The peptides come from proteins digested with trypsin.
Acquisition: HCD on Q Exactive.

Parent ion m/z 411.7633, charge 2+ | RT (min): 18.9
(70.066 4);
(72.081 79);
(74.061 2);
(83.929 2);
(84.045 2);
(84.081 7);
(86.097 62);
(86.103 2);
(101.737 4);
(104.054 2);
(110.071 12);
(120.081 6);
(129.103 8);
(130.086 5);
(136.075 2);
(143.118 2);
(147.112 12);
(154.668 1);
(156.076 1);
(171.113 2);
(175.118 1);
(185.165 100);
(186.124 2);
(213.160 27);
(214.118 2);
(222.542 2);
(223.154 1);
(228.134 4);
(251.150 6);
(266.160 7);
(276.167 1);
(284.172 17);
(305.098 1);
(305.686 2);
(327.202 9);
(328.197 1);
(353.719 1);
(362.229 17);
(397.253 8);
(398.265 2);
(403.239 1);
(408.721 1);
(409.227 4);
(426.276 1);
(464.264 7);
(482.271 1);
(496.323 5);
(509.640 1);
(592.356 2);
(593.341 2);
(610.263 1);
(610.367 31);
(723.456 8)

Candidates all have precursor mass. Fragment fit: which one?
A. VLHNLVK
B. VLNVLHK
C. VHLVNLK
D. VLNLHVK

VLNVLHK, labeled B. Number of matched b and y ions: 7 for A, 11 for B, 3 for C and 8 for D.

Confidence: 0.99
Identified fragments: a_2 = 185.165 | V immonium = 72.081 | L/I immonium = 86.097 | y_5 = 610.367 | b_2 = 213.160 | y_6^2+ = 362.229 | y_2 = 284.172 | H immonium = 110.071 | y_1 = 147.112 | b_3 = 327.202 | y_3 = 397.253 | y_6 = 723.456 | y_1-H2O = 129.103 | y_2-H2O = 266.160 | K-NH3 immonium = 84.081 | internal NVLH = 464.264 | internal LH = 251.150 | y_1-NH3 = 130.086 | y_4 = 496.323 | internal LN = 228.134 | y_5-NH3 = 593.341 | internal NV = 214.118 | internal NV-CO = 186.124 | y_5^2+ = 305.686 | internal LH-CO = 223.154 | y_6-NH3^2+ = 353.719 | b_4 = 426.276